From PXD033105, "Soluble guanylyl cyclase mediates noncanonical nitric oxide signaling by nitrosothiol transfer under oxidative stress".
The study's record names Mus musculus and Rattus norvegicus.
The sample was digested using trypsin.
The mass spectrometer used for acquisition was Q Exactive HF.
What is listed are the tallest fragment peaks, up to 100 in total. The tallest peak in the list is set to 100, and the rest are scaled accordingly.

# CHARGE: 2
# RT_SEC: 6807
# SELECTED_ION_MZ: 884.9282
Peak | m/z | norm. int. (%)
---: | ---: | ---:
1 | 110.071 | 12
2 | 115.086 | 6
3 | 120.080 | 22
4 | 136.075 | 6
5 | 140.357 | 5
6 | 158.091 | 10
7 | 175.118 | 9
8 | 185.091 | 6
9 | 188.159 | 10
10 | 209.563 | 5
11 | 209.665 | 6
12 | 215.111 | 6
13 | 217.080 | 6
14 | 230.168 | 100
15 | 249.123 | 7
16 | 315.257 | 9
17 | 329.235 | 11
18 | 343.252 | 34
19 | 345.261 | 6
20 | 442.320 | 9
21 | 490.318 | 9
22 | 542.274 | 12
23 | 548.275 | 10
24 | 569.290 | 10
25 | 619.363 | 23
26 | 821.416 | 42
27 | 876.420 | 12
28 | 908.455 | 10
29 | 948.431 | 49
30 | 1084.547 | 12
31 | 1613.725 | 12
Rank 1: (tmt)-LFESDSPSEGSTAGR (prob. 99%)
Modifications: a TMT 6/10/11-plex tag on the N-terminus; Theoretical neutral mass: 1767.8478 Da; Precursor error: -3.4 ppm; Matched intensity: 73%; Bond coverage: 7 of 14; Source protein: Retinoblastoma-like protein 2 (Rbl2, O55081); Location: 679-693; Protein's organism: Rattus norvegicus; Neutral mass: 1767.842 Da; Order not fixed by the main ion series: S4-D5, P7-E9, G10-G14
Fragment assignments: 120.080 = imm(F) | 158.091 = y1-NH3 | 175.118 = y1 | 185.091 = SP internal | 215.111 = y2-NH3 | 217.080 = ES internal | 230.168 = intact tag | 315.257 = a1 | 343.252 = b1 | 490.318 = b2 | 548.275 = y6 | 619.363 = b3 | 821.416 = b5 | 876.420 = p-NH3 2+ | 908.455 = b6 | 948.431 = y10